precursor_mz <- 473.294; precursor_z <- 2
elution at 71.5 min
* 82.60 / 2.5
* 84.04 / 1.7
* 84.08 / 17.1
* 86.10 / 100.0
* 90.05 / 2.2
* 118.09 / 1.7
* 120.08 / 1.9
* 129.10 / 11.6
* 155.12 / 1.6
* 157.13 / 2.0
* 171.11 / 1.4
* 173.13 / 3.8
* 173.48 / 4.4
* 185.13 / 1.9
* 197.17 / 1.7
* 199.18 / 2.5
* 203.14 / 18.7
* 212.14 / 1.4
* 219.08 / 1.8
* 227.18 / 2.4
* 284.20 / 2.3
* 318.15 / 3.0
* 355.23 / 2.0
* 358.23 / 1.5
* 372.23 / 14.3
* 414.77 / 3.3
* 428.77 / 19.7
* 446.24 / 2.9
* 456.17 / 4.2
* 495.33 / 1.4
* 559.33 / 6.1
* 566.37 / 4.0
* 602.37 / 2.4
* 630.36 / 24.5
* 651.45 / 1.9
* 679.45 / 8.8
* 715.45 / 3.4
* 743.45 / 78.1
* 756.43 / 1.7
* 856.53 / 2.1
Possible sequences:
1. KM[Oxidation]AVLALLA | 99%
Chemical formula: C43H80N10O11S | Theoretical neutral mass: 944.5729 Da | Backbone bonds with an ion: 5 of 8 | Protein match: DNA-dependent protein kinase catalytic subunit (PRKDC, P78527) | Protein's organism: Homo sapiens | Order taken from the database: K1-V4
Identified fragments: imm(K-NH3) 84.08, imm(L/I) 86.10, y1 90.05, AV internal 171.11, y2-H2O 185.13, LL-CO internal 199.18, y2 203.14, b2-CH4SO 212.14, M[Oxidation]A internal 219.08, LL internal 227.18, AVL internal 284.20, M[Oxidation]AV internal 318.15, AVLA internal 355.23, b7^2 372.23, b8^2 428.77, b4 446.24, b5-CH4SO 495.33, b5 559.33, b6-CH4SO 566.37, a6 602.37, b6 630.36, b7-CH4SO 679.45, a7 715.45, b7 743.45, b8 856.53

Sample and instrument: Sample source (organism): Homo sapiens. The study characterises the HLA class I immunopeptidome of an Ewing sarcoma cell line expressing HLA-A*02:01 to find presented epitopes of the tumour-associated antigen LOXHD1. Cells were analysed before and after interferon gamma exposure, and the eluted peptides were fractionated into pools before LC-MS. Conditions of this sample: run type: fraction series; strain: SK-N-MC expressing HLA-A*02:01; material: cells; health: Ewing sarcoma; treatment: interferon gamma; dose: 100 IU/mL; time: 24 h; extract: HLA class I peptides (bb7.2 immunoprecipitation); fraction: 8. The peptides were not produced by a protease digestion step. The instrument was Orbitrap Fusion, and the fragmentation method was HCD.